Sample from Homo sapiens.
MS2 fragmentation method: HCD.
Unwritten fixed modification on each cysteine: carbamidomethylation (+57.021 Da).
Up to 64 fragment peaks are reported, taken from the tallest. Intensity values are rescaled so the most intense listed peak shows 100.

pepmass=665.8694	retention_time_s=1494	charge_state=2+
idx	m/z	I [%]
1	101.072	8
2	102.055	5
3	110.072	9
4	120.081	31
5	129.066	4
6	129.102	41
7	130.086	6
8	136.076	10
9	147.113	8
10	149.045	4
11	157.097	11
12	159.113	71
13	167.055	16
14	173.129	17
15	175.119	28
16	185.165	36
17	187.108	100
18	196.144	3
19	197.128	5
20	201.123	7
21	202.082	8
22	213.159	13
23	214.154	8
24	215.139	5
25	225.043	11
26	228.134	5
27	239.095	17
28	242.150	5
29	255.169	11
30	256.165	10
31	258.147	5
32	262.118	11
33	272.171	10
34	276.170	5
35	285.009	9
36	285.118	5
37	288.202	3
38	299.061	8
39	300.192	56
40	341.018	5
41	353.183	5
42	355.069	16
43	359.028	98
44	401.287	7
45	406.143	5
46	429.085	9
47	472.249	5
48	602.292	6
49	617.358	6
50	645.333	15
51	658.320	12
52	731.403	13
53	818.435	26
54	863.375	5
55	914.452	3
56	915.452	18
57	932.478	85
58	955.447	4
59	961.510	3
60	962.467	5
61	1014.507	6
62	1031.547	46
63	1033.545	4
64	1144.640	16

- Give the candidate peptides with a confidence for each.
  SVLVNSNSELIR (99%)

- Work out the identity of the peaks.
  m/z 102.055: E immonium
m/z 159.113: a2+
m/z 175.119: y1+
m/z 185.165: internal VL-CO
m/z 187.108: b2+
m/z 202.082: internal NS
m/z 213.159: internal VL
m/z 288.202: y2+
m/z 300.192: b3+
m/z 401.287: y3+
m/z 617.358: y5+
m/z 731.403: y6+
m/z 818.435: y7+
m/z 915.452: y8-NH3+
m/z 932.478: y8+
m/z 1031.547: y9+
m/z 1144.640: y10+

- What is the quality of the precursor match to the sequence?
  Expected m/z 665.8699; deviation -0.7 ppm.